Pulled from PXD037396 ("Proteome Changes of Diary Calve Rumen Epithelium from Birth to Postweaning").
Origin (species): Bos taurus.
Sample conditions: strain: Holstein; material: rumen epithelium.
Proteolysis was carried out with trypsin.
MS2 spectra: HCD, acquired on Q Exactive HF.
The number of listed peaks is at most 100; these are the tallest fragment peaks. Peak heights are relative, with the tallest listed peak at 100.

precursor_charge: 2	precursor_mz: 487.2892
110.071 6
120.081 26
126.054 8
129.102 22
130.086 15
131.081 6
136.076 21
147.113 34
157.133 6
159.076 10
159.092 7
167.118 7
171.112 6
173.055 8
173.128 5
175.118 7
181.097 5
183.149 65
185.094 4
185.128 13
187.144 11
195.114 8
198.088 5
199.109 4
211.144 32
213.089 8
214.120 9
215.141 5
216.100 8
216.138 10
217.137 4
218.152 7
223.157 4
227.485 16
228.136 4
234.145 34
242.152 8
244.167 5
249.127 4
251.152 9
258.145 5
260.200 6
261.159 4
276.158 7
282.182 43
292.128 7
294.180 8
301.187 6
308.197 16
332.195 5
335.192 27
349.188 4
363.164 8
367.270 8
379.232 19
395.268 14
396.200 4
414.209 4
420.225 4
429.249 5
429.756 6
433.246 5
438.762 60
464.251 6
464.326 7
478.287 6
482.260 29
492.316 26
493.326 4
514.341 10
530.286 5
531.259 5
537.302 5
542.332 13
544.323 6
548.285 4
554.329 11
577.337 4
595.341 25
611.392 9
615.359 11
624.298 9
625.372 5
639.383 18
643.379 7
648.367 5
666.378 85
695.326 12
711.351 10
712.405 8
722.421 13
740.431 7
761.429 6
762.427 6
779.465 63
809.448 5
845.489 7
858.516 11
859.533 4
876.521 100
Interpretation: PPLALFTSK, 0.99
Mods: none; Precursor mass error: -0.6 ppm; Explained intensity: 68%; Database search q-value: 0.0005; Protein match: Cysteine sulfinic acid decarboxylase (CSAD, A0AAA9T8U5); Protein's organism: Bos taurus; Observed mass: 972.564 Da; Peptide ends: one end was not made by the enzyme
Fragment assignments:
mz,ion
876.52,y8+
666.38,y6+
183.15,internal PL-CO
779.47,y7+
438.76,y8++
282.18,internal PLA
147.11,y1+
234.15,y2+
211.14,internal PL
482.26,y4+
335.19,y3+
120.08,imm. F
492.32,b5+
595.34,y5+
129.10,y1-H2O+
379.23,b4+
639.38,b6+
308.20,b3+
130.09,y1-NH3+
185.13,internal LA
722.42,b7-H2O+
542.33,internal PLALF
858.52,y8-H2O+
216.14,y2-H2O+
611.39,a6+
195.11,b2+
740.43,b7+
167.12,a2+
643.38,internal PLALFT
464.25,y4-H2O+
157.13,internal LA-CO
478.29,p-H2O++
762.43,y7-NH3+
429.76,y8-H2O++
648.37,y6-H2O+
809.45,b8-H2O+
433.25,internal ALFT
332.20,internal ALF
261.16,internal LF
577.34,y5-H2O+